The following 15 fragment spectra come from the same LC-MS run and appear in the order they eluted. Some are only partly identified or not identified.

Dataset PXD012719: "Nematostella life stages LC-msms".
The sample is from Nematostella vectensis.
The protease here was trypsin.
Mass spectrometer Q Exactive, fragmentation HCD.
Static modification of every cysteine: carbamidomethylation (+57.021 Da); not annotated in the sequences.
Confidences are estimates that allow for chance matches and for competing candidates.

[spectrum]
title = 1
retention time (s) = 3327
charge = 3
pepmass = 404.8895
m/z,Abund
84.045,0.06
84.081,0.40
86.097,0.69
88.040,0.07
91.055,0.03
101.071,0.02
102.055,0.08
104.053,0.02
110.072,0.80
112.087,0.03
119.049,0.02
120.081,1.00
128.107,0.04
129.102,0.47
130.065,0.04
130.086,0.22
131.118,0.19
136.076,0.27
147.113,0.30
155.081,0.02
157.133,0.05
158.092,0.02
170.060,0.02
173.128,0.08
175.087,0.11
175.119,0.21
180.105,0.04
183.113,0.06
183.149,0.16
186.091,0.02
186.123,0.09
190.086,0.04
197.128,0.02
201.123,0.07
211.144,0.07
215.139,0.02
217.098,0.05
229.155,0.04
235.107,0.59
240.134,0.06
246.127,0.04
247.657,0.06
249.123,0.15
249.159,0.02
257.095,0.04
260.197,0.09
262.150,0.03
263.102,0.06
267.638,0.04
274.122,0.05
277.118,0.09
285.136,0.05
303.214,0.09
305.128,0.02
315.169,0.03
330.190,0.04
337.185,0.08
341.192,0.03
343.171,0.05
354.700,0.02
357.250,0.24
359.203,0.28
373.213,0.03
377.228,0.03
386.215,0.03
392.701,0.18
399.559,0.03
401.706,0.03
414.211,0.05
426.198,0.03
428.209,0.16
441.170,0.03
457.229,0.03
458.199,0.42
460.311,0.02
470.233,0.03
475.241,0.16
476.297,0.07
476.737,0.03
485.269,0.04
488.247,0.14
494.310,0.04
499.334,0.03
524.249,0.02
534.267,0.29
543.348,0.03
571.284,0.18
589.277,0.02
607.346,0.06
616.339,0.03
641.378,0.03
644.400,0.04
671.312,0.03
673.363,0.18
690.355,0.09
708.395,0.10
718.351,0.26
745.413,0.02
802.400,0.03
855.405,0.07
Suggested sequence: RGEDLFHPLK isolated at M+1 (near certain)
Fragment assignments: {"immonium E-18": 84.045, "immonium K-17": 84.081, "immonium L/I": 86.097, "immonium D": 88.040, "immonium E": 102.055, "immonium H": 110.072, "immonium R-17": 112.087, "immonium F": 120.081, "y1-18": 129.102, "y1-17": 130.086, "y1": 147.113, "int PL-28": 183.149, "int PL": 211.144, "y4^2": 247.657, "y2": 260.197, "int FH": 285.136, "b3": 343.171, "y3": 357.250, "b7^2": 428.209, "b4-17": 441.170, "b4": 458.199, "y4-18": 476.297, "b8^2": 476.737, "y4": 494.310, "b5": 571.284, "y5": 641.378, "a6": 690.355, "b6": 718.351, "b7": 855.405}

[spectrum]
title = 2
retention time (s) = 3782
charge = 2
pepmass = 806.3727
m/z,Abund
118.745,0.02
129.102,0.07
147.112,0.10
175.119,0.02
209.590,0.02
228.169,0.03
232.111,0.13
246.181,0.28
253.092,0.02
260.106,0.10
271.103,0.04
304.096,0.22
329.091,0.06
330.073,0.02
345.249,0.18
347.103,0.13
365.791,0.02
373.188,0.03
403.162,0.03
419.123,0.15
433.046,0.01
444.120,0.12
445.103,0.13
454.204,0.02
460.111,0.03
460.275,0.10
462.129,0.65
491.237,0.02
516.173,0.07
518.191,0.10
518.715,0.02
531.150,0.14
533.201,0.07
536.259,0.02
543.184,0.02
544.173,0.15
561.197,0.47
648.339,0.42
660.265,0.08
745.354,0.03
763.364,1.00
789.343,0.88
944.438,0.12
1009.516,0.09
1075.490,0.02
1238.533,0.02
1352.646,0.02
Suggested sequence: CVIYMPNNQSQEK isolated at M+1 (likely)
Fragment assignments: {"y1-18": 129.102, "y1": 147.112, "a2": 232.111, "b2": 260.106, "b3": 373.188, "y4": 491.237, "b4": 536.259, "y8": 944.438, "y9": 1075.490, "y10": 1238.533}

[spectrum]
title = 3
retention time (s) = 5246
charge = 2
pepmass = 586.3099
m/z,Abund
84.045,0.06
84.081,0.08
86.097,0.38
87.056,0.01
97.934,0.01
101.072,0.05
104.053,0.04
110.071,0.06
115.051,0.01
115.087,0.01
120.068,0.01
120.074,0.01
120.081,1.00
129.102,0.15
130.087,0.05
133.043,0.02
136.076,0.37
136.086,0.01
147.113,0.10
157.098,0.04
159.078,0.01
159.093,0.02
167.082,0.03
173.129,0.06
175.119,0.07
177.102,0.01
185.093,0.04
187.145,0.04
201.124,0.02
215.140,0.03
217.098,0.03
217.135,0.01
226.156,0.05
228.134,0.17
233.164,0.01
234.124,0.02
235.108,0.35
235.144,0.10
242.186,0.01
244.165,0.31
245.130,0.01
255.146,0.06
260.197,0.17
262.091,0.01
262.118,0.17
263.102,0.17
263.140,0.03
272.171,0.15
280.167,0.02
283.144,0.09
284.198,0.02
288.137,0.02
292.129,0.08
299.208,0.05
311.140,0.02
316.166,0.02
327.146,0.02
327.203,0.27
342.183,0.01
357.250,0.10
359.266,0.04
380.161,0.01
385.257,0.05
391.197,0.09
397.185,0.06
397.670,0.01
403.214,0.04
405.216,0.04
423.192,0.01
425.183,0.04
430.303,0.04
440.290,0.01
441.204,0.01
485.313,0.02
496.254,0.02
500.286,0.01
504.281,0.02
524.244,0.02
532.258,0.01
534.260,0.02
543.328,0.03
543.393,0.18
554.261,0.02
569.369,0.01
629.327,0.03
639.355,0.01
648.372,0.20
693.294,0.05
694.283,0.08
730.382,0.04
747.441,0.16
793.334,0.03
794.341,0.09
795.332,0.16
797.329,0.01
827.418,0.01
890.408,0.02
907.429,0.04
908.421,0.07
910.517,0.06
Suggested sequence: GGFYVYQLPK (near certain)
Fragment assignments: {"immonium Q-17": 84.045, "immonium K-17": 84.081, "immonium L/I": 86.097, "a2": 87.056, "immonium Q": 101.072, "b2": 115.051, "immonium F": 120.081, "y1-18": 129.102, "y1-17": 130.087, "immonium Y": 136.076, "y1": 147.113, "y2-18": 226.156, "a3": 234.124, "int YV-28": 235.144, "y2": 244.165, "b3": 262.118, "int YV": 263.140, "int FY-28": 283.144, "int YQ": 292.129, "int FY": 311.140, "y3": 357.250, "int VYQ": 391.197, "a4": 397.185, "int YQL": 405.216, "b4": 425.183, "y4": 485.313, "a5": 496.254, "int VYQL": 504.281, "b5": 524.244, "int YVYQ": 554.261, "y5": 648.372, "y6": 747.441, "y7": 910.517}

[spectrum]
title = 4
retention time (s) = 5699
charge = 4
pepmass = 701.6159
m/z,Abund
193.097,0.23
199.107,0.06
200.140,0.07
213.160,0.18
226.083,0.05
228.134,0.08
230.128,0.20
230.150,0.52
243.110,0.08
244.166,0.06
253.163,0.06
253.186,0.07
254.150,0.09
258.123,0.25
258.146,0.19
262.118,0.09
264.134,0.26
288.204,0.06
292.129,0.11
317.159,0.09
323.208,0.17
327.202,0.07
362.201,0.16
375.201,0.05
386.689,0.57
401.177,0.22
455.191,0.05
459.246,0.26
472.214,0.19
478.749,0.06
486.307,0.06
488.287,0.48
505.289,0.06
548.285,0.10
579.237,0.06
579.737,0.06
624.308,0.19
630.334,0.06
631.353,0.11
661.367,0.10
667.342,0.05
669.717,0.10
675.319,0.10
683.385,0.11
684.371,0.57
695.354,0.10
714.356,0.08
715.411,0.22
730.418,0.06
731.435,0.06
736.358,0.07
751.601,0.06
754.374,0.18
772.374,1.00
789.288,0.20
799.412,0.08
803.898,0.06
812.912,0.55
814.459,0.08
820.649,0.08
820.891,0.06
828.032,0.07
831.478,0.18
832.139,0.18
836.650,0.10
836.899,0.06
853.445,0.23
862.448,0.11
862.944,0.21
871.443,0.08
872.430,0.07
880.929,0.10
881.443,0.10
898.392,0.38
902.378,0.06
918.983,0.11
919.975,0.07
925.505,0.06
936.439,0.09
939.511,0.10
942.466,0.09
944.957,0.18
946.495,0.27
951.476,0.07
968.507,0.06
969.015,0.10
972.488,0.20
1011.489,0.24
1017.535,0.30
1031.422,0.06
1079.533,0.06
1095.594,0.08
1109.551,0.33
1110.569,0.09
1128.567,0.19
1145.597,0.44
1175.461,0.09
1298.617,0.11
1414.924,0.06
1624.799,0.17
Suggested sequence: AWNNQGPVVIVPTKYYTVPTDHFR isolated at M+1 (very likely)
Fragment assignments: {"y3^2": 230.128, "int GPV": 254.150, "b2": 258.123, "int PTK": 327.202, "y6^2": 386.689, "y3": 459.246, "y5": 675.319, "y6-18": 754.374, "y6": 772.374, "y13-18^2": 803.898, "y13^2": 812.912, "y7-18": 853.445, "y14^2": 862.448, "y14^2 iso1": 862.944, "y7": 871.443, "y15^2": 918.983, "y16^2": 968.507, "y16^2 iso1": 969.015, "y8": 972.488, "y10": 1298.617, "y13": 1624.799}

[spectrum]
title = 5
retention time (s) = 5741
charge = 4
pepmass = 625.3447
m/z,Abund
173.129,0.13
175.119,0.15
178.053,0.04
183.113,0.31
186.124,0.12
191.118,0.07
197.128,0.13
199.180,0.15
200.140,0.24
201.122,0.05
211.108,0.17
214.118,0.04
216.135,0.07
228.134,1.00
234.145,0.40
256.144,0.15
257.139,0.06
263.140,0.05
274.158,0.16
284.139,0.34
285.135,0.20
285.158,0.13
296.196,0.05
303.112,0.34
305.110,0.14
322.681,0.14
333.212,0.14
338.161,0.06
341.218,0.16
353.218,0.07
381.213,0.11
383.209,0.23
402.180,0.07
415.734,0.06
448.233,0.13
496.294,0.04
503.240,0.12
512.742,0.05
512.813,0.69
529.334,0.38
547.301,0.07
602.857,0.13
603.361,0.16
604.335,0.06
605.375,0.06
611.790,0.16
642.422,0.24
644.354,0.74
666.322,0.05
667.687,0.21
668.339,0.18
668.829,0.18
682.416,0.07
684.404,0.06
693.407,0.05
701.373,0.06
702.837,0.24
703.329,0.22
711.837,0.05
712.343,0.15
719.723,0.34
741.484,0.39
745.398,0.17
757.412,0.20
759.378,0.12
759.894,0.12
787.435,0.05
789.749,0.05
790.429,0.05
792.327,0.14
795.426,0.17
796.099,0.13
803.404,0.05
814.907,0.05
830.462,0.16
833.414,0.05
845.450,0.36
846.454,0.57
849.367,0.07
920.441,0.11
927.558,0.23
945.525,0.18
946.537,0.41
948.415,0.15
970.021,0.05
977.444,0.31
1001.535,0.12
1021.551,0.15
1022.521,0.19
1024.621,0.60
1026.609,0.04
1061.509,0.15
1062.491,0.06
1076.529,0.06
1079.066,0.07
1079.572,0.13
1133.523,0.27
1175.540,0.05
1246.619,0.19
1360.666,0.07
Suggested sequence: INLGVGAYRDNDGKPWVLPVVSK isolated at M+1 (very likely) / INLGVGAYRDN[+0.9840]DGKPWVLPVVSK (long shot)
Fragment assignments, assuming the first: {"a2": 200.140, "b2-17": 211.108, "int GVG": 214.118, "y2-18": 216.135, "b2": 228.134, "y2": 234.145, "int NLG": 285.158, "int PVV": 296.196, "y3": 333.212, "b3": 341.218, "b4-17": 381.213, "int PWV": 383.209, "int GAYR": 448.233, "int PWVL": 496.294, "y9^2": 512.813, "y5": 529.334, "y11^2": 605.375, "y6": 642.422, "y18^3": 667.687, "y20^3": 719.723, "y7": 741.484, "y21^3": 757.412, "y22^3": 795.426, "y15-18^2": 846.454, "y8": 927.558, "y9": 1024.621, "y20^2": 1079.066, "y20^2 iso1": 1079.572}

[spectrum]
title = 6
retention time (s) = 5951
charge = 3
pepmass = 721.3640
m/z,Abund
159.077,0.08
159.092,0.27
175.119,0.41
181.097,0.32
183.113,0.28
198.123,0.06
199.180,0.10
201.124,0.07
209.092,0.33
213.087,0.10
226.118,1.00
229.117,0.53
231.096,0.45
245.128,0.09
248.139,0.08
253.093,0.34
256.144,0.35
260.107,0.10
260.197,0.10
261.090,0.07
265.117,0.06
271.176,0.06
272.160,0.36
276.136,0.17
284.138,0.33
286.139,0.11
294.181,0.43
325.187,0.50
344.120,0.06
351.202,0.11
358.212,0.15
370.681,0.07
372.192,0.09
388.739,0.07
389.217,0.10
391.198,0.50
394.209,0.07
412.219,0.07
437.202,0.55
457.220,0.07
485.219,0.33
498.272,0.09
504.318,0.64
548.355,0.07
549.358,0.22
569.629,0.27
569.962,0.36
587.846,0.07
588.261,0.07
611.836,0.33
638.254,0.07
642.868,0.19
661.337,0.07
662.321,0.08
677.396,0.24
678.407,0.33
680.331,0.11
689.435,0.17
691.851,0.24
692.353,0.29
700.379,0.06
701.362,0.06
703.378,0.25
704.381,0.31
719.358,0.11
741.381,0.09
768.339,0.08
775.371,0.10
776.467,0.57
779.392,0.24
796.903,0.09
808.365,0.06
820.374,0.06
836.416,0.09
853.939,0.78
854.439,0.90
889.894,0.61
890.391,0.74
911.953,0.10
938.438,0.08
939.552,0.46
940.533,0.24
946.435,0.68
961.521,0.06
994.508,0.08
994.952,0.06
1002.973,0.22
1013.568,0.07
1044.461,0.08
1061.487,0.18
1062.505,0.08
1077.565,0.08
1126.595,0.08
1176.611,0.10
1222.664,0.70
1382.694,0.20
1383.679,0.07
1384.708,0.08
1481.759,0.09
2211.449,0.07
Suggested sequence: EPLDPQVCPWYSGKPFLK isolated at M+1 (very likely)
Fragment assignments: {"immonium W": 159.092, "b2-18": 209.092, "y2": 260.197, "int PQV": 325.187, "int PFL": 358.212, "y7^2": 388.739, "b4-18": 437.202, "int PQVC": 485.219, "y4": 504.318, "y10^2": 611.836, "b6-18": 662.321, "b6": 680.331, "y6": 689.435, "y11^2": 691.851, "y11^2 iso1": 692.353, "y12^2": 741.381, "y7": 776.467, "b7": 779.392, "y13-17^2": 796.903, "y14^2": 853.939, "y14^2 iso1": 854.439, "y10": 1222.664, "y11": 1382.694, "y12": 1481.759}

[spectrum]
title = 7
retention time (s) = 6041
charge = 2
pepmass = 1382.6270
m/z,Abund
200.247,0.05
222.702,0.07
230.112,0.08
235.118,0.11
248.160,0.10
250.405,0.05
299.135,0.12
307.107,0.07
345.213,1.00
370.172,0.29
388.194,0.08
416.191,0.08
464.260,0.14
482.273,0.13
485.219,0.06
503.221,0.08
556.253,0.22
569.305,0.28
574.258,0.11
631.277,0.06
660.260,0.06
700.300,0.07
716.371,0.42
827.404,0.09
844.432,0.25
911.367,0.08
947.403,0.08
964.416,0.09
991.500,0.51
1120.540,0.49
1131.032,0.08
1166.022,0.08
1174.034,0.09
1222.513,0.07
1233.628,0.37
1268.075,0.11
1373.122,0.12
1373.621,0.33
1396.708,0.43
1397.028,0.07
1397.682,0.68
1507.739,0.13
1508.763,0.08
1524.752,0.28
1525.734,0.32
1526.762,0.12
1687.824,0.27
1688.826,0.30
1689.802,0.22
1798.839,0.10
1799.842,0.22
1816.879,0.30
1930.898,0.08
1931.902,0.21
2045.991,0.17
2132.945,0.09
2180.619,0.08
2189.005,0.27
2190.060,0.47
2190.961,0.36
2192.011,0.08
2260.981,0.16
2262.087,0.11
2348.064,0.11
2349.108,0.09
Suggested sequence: TGAWSAGSNDQYQYLEFQFSHPTK isolated at M+2 (very likely)
Fragment assignments: {"b3": 230.112, "int HP": 235.118, "y2": 248.160, "y3": 345.213, "b4": 416.191, "y4-18": 464.260, "y4": 482.273, "b5-18": 485.219, "b5": 503.221, "b6-18": 556.253, "y5": 569.305, "b6": 574.258, "b7": 631.277, "b8-18": 700.300, "y6": 716.371, "y7-17": 827.404, "y7": 844.432, "y8": 991.500, "y9": 1120.540, "y20^2": 1174.034, "y10": 1233.628, "p-17^2": 1373.122, "p-17^2 iso1": 1373.621, "y11": 1396.708, "y12-17": 1507.739, "y12": 1524.752, "y13": 1687.824, "y13 iso1": 1688.826, "y14-17": 1798.839, "y14-17 iso1": 1799.842, "y15": 1930.898, "y15 iso1": 1931.902, "y18": 2189.005}

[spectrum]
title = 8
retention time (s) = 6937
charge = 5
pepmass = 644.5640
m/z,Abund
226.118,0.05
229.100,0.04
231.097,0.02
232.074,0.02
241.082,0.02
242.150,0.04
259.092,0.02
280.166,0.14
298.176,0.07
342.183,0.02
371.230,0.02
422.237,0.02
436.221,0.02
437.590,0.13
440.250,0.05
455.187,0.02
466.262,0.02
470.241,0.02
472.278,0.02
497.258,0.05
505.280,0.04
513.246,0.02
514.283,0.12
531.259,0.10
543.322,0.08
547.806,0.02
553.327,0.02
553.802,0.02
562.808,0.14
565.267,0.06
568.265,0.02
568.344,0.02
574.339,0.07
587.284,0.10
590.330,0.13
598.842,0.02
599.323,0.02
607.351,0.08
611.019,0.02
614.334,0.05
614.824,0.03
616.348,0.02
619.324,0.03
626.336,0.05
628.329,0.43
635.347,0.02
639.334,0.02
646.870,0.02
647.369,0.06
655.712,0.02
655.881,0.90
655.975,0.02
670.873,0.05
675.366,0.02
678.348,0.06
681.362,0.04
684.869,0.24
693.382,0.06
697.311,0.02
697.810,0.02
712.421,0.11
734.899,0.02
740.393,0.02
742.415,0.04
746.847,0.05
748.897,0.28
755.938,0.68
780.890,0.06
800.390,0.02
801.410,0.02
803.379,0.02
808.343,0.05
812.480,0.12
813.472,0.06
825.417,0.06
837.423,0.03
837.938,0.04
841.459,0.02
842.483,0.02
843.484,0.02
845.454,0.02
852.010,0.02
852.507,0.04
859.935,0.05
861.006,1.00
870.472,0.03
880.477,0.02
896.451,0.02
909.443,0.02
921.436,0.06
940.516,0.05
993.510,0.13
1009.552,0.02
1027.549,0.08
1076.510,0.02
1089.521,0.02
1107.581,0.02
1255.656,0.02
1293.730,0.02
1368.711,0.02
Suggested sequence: KVFTLDHVSPMLQPLSLPQGLTVAEALRR isolated at M+2 (very likely)
Fragment assignments: {"int QP": 226.118, "int PM": 229.100, "int LQ": 242.150, "int PLS-18": 280.166, "int PLS": 298.176, "int PML": 342.183, "int GLTV": 371.230, "y12^3": 437.590, "int PMLQ": 470.241, "b9-18^2": 505.280, "b9^2": 514.283, "y10^2": 543.322, "b10-18^2": 553.802, "b10^2": 562.808, "y16^3": 574.339, "y11-17^2": 598.842, "y11^2": 607.351, "b11-18^2": 619.324, "b11^2": 628.329, "y12-18^2": 646.870, "y12-17^2": 647.369, "y12^2": 655.881, "b12^2": 684.869, "y13^2": 712.421, "b13-17^2": 740.393, "b13^2": 748.897, "y14^2": 755.938, "y15^2": 812.480, "b7": 841.459, "b15-17^2": 845.454, "y16-18^2": 852.010, "y16-18^2 iso1": 852.507, "y16^2": 861.006, "b8": 940.516, "b9-18": 1009.552, "b9": 1027.549, "b10-17": 1107.581, "b11": 1255.656, "y12-17": 1293.730}

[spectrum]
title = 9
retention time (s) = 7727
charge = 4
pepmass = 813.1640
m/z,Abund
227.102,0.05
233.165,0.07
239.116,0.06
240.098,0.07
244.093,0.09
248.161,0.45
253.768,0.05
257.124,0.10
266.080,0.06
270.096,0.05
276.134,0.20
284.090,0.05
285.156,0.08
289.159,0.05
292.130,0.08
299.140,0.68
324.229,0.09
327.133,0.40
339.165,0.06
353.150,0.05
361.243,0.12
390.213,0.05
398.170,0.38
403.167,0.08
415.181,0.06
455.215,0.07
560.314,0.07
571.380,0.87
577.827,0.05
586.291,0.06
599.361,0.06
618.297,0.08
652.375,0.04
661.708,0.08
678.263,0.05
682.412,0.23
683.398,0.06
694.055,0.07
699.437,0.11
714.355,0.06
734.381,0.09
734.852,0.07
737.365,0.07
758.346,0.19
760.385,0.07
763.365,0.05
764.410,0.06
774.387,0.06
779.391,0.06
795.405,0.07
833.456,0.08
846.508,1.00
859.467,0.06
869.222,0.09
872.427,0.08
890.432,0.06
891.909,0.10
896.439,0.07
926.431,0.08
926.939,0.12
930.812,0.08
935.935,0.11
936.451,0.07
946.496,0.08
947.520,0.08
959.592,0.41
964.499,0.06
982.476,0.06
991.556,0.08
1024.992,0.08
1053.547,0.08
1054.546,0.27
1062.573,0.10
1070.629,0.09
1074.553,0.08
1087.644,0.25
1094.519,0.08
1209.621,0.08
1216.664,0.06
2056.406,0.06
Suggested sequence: YYAVNFPLRDGIEDESYQQIFQPIITK isolated at M+2 (very likely)
Fragment assignments: {"y2": 248.161, "int QQ": 257.124, "int FQ": 276.134, "int AVN": 285.156, "int YQ": 292.130, "a2": 299.140, "int PII": 324.229, "b2": 327.133, "y3": 361.243, "b3": 398.170, "int DGIE": 415.181, "y5": 571.380, "y10-18^2": 599.361, "int PLRDGI": 652.375, "y6-17": 682.412, "y6": 699.437, "b6": 758.346, "y7": 846.508, "b15^2": 891.909, "b16-18^2": 926.431, "b16-18^2 iso1": 926.939, "y8": 959.592, "y9-17": 1070.629, "y9": 1087.644}

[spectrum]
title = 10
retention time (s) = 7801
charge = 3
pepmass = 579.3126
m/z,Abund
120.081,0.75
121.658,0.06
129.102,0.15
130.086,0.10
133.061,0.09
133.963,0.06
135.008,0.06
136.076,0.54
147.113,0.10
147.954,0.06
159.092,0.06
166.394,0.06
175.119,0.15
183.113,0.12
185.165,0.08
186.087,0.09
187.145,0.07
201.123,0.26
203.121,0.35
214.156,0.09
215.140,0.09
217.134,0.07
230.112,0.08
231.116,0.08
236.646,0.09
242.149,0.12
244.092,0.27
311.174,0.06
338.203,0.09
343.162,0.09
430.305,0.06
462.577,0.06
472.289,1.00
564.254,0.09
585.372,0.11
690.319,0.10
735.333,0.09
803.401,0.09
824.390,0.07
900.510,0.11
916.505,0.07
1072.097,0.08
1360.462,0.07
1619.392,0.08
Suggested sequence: DQVTQYVDSLIPTVR isolated at M+2 (near certain)
Fragment assignments: {"immonium Y": 136.076, "y1": 175.119, "y4^2": 236.646, "b2": 244.092, "b3": 343.162, "y4": 472.289, "y5": 585.372, "b6": 735.333, "y8": 900.510}

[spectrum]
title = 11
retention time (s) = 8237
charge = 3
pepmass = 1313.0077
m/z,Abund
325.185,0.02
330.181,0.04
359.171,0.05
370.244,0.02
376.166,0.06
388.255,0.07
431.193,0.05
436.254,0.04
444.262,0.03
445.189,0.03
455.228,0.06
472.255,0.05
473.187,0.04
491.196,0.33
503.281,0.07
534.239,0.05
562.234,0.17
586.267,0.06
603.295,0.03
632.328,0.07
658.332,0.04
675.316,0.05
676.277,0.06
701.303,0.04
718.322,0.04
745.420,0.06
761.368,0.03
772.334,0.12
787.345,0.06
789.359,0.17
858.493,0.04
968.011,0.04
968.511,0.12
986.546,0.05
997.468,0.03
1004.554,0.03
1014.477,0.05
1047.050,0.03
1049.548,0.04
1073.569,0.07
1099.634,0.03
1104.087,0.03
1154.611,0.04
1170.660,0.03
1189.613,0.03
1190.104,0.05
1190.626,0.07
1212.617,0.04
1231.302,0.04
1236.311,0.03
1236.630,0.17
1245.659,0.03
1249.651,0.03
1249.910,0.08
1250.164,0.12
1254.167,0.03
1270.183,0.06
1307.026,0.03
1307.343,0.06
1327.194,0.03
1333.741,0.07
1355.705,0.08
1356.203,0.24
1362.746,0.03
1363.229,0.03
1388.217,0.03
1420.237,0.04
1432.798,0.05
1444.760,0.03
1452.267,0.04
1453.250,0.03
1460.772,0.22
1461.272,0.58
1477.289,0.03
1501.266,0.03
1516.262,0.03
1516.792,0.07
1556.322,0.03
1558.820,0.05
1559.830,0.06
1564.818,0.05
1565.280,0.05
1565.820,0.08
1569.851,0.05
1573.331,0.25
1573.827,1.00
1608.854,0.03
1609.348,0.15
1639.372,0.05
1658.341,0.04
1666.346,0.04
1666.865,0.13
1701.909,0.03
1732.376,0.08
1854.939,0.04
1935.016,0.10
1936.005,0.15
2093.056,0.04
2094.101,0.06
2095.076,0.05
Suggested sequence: LNPFMDAPQPIGFQATISAPHMHVYALQILEDQLK isolated at M+3 (likely) / LNPFMDAPQPIGFQ[+0.9840]ATISAPHMHVYALQILEDQLK isolated at M+2 (long shot) / LNPFMDAPQ[+0.9840]PIGFQATISAPHMHVYALQILEDQLK isolated at M+2 (long shot)
Fragment assignments, assuming the first: {"b3": 325.185, "int NPF": 359.171, "y3-18": 370.244, "int PFM": 376.166, "y3": 388.255, "int PQPI": 436.254, "a4": 444.262, "b4-17": 455.228, "b4": 472.255, "int PFMD": 491.196, "y4": 503.281, "int PFMDA": 562.234, "b5-17": 586.267, "b5": 603.295, "y5": 632.328, "b6-17": 701.303, "b6": 718.322, "y6": 745.420, "a7": 761.368, "b7-17": 772.334, "b7": 789.359, "y7": 858.493, "y16^2": 968.011, "y16^2 iso1": 968.511, "y8": 986.546, "b9": 1014.477, "y18^2": 1047.050, "y9": 1099.634, "y10": 1170.660, "y21^2": 1189.613, "y21^2 iso1": 1190.104, "y23^2": 1327.194, "y11": 1333.741, "y24^2": 1355.705, "y24^2 iso1": 1356.203, "y12": 1432.798, "y26-17^2": 1452.267, "y26^2": 1460.772, "y26^2 iso1": 1461.272, "y27-17^2": 1516.262, "y28-17^2": 1564.818, "y13": 1569.851, "y28^2": 1573.331, "y28^2 iso1": 1573.827, "y29^2": 1608.854, "y29^2 iso1": 1609.348, "y30^2": 1666.346, "y16": 1935.016, "y16 iso1": 1936.005, "y18": 2093.056}

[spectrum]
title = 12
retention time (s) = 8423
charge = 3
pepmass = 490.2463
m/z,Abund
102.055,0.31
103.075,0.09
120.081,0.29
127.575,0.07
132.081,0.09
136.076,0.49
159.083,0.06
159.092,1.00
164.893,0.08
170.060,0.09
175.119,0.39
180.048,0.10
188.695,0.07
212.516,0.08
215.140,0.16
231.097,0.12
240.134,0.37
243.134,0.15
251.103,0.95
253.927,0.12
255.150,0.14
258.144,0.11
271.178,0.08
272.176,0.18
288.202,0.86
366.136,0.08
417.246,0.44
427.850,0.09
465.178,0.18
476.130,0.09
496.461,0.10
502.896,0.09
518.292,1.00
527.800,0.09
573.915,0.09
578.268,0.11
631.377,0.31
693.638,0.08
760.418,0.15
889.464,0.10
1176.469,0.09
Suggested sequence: DYWLEELTELR isolated at M+2 (near certain)
Fragment assignments: {"immonium E": 102.055, "immonium Y": 136.076, "immonium W": 159.092, "y1": 175.119, "int LT": 215.140, "int TE": 231.097, "int LE": 243.134, "a2": 251.103, "y2-17": 271.178, "y2": 288.202, "y3": 417.246, "b3": 465.178, "y4": 518.292, "b4": 578.268, "y5": 631.377, "y6": 760.418, "y7": 889.464}

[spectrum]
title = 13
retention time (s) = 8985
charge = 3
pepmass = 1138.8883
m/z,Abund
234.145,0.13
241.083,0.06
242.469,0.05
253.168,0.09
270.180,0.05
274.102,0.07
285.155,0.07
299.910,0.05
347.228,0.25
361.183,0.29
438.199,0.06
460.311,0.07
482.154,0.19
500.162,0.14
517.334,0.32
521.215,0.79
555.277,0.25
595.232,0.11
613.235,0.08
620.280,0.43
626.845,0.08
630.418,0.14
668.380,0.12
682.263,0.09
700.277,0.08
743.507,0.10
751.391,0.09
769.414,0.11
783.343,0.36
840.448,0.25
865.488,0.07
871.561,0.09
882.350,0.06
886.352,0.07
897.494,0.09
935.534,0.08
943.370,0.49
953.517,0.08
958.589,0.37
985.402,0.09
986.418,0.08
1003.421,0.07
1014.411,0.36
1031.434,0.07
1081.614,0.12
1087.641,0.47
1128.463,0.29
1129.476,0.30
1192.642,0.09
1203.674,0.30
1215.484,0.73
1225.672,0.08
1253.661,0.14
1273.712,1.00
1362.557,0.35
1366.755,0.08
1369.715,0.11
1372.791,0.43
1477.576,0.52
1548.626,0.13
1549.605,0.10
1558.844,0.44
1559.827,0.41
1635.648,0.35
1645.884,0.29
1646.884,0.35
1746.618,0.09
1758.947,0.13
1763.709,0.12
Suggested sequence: GVEPTALTALTQAINGLQSADFSNACYVCGER isolated at M+1 (likely) / GVEPTALTALTQAIN[+0.9840]GLQSADFSNACYVCGER (long shot)
Fragment assignments, assuming the first: {"int SAD": 274.102, "int ING": 285.155, "y3": 361.183, "y4": 521.215, "b6": 555.277, "y5": 620.280, "b8-18": 751.391, "b8": 769.414, "y6": 783.343, "b9": 840.448, "y15^2": 882.350, "b10-18": 935.534, "y7": 943.370, "b10": 953.517, "y8": 1014.411, "y9": 1128.463, "y9 iso1": 1129.476, "y10": 1215.484, "a13": 1225.672, "b13": 1253.661, "y11": 1362.557, "b14": 1366.755, "y12": 1477.576, "y13": 1548.626, "y14": 1635.648, "y15": 1763.709}

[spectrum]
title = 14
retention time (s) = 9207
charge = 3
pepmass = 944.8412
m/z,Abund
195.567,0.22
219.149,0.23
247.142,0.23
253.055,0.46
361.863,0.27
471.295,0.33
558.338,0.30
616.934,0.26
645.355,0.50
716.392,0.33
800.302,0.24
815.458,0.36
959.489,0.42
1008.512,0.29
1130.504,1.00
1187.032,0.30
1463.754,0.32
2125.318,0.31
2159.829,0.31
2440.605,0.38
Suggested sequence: GIEIFVVGVPGENYLGGMAVLASSPINK isolated at M+1 (toss-up)
Fragment assignments: {"y4": 471.295, "y6": 645.355, "y7": 716.392, "b8": 815.458, "y19^2": 959.489}

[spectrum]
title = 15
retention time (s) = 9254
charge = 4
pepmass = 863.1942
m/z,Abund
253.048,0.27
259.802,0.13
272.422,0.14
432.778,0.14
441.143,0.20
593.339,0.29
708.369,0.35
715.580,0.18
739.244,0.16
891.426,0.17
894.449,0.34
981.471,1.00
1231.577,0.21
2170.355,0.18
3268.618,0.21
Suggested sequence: VVMLDPVLTSALINKNEEMEQLSWDALFSR isolated at M+1 (toss-up)
Fragment assignments: {"y5": 593.339, "y6": 708.369, "y7": 894.449, "y8": 981.471}